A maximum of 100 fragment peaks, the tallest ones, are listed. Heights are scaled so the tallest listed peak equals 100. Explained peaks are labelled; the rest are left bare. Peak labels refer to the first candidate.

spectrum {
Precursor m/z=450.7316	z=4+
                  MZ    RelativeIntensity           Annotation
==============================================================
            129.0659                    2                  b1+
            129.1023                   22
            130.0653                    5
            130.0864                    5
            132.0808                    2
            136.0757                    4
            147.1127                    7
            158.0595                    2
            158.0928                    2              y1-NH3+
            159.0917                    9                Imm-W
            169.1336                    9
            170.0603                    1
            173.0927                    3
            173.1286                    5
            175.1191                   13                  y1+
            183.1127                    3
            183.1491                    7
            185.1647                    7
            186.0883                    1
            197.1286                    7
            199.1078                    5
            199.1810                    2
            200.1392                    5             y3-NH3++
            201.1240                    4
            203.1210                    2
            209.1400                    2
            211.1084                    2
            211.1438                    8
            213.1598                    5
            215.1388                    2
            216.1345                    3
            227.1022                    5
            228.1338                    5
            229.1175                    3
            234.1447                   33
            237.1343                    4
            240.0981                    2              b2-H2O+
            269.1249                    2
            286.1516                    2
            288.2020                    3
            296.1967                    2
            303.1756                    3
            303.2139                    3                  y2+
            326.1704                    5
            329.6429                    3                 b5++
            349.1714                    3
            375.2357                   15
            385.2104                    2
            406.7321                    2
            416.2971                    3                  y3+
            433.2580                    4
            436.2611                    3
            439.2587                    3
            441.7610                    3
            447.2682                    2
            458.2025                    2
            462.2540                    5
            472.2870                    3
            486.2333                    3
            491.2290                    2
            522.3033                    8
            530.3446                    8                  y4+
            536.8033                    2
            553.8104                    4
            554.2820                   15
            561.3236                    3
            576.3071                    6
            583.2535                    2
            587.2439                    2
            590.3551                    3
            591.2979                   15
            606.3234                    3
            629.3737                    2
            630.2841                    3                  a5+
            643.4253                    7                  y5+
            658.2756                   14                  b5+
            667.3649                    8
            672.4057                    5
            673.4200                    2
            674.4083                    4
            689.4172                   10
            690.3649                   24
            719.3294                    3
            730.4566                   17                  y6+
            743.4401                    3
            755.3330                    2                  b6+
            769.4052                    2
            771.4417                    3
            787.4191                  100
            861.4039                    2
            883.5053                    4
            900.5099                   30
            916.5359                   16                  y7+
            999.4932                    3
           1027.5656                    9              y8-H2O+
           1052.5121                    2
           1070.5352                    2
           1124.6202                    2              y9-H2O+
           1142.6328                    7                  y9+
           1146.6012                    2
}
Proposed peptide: (cam)-AEREDPEWSLNIKR, 0.45 or AERED(cam)PEWSLNIKR, 0.20
The peaks do not settle the modification site.
Precursor neutral mass: 1798.897 Da

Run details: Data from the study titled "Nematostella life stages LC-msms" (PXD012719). The sample is from Nematostella vectensis. Eggs dejellied with cysteine; lysis in 8 M urea/ammonium bicarbonate, DTT/iodoacetamide, trypsin digestion, C18 StageTip desalting; nanoUHPLC 180-min gradient on 50 cm PepMap C18, Q Exactive Plus, data-dependent top-15 HCD. The proteins underwent trypsin digestion. Multiply charged fragments may be listed at their singly charged m/z, since the data were charge-deconvoluted.